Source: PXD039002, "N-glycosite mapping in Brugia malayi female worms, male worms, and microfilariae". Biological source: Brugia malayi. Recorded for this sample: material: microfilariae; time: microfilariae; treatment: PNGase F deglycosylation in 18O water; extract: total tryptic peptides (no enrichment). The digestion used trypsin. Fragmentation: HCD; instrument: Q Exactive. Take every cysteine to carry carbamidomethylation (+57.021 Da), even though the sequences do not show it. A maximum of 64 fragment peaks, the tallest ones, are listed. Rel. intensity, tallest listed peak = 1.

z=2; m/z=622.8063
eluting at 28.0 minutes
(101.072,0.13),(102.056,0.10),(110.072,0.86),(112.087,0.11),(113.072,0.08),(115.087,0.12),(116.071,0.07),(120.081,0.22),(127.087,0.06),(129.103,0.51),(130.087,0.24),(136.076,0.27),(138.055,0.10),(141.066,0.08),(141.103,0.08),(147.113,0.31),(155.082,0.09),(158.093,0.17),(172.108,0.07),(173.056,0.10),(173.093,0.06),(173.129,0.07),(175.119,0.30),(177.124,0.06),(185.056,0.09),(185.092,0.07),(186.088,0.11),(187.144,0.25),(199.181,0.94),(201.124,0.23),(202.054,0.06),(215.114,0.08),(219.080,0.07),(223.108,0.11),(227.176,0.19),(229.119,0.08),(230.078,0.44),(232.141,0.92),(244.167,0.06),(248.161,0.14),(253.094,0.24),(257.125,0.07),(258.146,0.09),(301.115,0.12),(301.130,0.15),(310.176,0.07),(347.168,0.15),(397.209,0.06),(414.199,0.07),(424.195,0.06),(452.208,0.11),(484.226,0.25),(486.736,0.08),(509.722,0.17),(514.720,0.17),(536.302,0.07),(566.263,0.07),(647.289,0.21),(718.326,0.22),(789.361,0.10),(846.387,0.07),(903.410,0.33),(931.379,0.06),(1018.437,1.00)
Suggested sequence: IIDGGAAYHDGR
Reliability: firm
Alternatives: none close
Modified residues: none; Chemical formula: C53H81N17O18; Monoisotopic mass: 1243.5945 Da; Matched intensity: 67%; Cleavages seen: 11 of 11; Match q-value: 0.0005; Observed mass: 1243.598 Da
Annotation: 110.07 (imm H); 112.09 (imm R-NH3); 136.08 (imm Y); 158.09 (y1-NH3); 173.06 (internal-DG); 175.12 (y1); 186.09 (internal-GGA); 199.18 (a2); 201.12 (internal-ID-CO); 215.11 (y2-NH3); 227.18 (b2); 229.12 (internal-ID); 230.08 (internal-DGG); 232.14 (y2); 253.09 (internal-HD); 257.13 (internal-GGAA); 301.12 (internal-DGGA); 301.13 (internal-YH); 347.17 (y3); 452.21 (y9 2+); 484.23 (y4); 509.72 (y10 2+); 566.26 (y11 2+); 647.29 (y5); 718.33 (y6); 789.36 (y7); 846.39 (y8); 903.41 (y9); 1018.44 (y10)